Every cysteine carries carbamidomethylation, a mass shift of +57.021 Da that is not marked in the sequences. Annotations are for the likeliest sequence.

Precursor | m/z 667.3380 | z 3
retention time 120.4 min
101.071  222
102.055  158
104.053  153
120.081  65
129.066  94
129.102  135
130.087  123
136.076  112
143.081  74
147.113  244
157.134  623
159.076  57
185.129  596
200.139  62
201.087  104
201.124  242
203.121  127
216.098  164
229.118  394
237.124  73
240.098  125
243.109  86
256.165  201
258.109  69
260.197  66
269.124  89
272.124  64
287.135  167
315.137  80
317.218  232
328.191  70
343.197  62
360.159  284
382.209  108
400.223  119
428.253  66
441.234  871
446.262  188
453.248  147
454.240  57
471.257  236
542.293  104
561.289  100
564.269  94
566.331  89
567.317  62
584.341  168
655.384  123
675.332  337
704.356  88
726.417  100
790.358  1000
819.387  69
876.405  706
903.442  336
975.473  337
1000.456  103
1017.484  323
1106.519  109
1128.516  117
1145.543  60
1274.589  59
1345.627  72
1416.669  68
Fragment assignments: 101.071 = imm Q, 102.055 = imm E, 129.102 = y1-H2O, 130.087 = y1-NH3, 143.081 = AA internal, 147.113 = y1, 157.134 = a2, 159.076 = AS internal, 185.129 = b2, 201.087 = AE internal, 201.124 = LD-CO internal, 216.098 = SQ internal, 229.118 = LD internal, 240.098 = EQ-H2O internal, 243.109 = QN internal, 256.165 = b3, 258.109 = EQ internal, 260.197 = y2, 269.124 = ASQ-H2O internal, 272.124 = AAE internal, 287.135 = ASQ internal, 317.218 = y3, 343.197 = b4, 400.223 = LASQ internal, 428.253 = y4-H2O, 446.262 = y4, 453.248 = b5-H2O, 471.257 = b5, 561.289 = y5, 564.269 = y10-H2O^2+, 566.331 = b6-H2O, 567.317 = b6-NH3, 584.341 = b6, 655.384 = b7, 675.332 = y6, 726.417 = b8, 790.358 = y7, 903.442 = y8, 1000.456 = y9-NH3, 1017.484 = y9, 1128.516 = y10-NH3, 1145.543 = y10, 1274.589 = y11, 1345.627 = y12, 1416.669 = y13
Possible identities:
1. ALASQIAAEQNLDNDEGLK (99%)
Modifications: none | Chemical formula: C83H138N24O33 | Monoisotopic mass: 1998.9858 Da | Mass error: +3.2 ppm | Bonds covered: 17 of 18 | From protein: Programmed cell death 6-interacting protein (PDCD6IP, Q8WUM4) | Protein positions: 129-147 | Observed mass: 1998.992 Da | Order not fixed by the main ion series: A1-L2

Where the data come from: Sample: Homo sapiens. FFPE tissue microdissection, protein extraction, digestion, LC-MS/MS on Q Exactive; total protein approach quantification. Which fragmentation method? HCD.